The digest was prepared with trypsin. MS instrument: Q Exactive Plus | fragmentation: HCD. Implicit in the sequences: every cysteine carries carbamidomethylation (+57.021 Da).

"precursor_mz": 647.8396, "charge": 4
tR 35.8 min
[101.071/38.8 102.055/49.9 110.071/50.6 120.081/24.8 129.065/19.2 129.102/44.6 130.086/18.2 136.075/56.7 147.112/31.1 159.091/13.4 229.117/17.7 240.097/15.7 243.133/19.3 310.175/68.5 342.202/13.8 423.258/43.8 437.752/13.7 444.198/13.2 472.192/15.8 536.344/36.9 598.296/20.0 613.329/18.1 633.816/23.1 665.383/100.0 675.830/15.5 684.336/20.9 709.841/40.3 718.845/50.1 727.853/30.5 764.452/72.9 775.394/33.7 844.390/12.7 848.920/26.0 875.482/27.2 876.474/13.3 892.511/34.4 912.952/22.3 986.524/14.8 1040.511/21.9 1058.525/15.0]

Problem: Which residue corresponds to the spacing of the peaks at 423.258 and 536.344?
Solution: Observed 113.086, residue mass 113.084, matched to leucine or isoleucine (L/I).

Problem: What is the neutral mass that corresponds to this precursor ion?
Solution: Taking the proton mass 1.00728 off the m/z and then multiplying by 4 gives 2587.329 Da.

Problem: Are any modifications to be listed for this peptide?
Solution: The answer is no.

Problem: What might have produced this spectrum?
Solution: GNYHSVSVTIHATSIEQVEILYK (99%)

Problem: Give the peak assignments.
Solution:
| m/z | ion |
|---|---|
| 147.112 | y1+ |
| 310.175 | y2+ |
| 423.258 | y3+ |
| 536.344 | y4+ |
| 665.383 | y5+ |
| 764.452 | y6+ |
| 892.511 | y7+ |
| 472.192 | b4+ |
| 844.390 | b8+ |
| 1058.525 | b10+ |
| 598.296 | b11++ |
| 633.816 | b12++ |
| 684.336 | b13++ |
| 727.853 | b14++ |
| 848.920 | b16++ |
| 912.952 | b17++ |
| 129.102 | y1-H2O+ |
| 130.086 | y1-NH3+ |
| 875.482 | y7-NH3+ |
| 437.752 | y7-H2O++ |
| 1040.511 | b10-H2O+ |
| 675.830 | b13-NH3++ |
| 718.845 | b14-H2O++ |
| 775.394 | b15-H2O++ |
| 444.198 | a4+ |
| 229.117 | int(VE) |
| 243.133 | int(IE) |
| 342.202 | int(VEI) |
| 101.071 | immonium Q |
| 102.055 | immonium E |
| 110.071 | immonium H |
| 136.075 | immonium Y |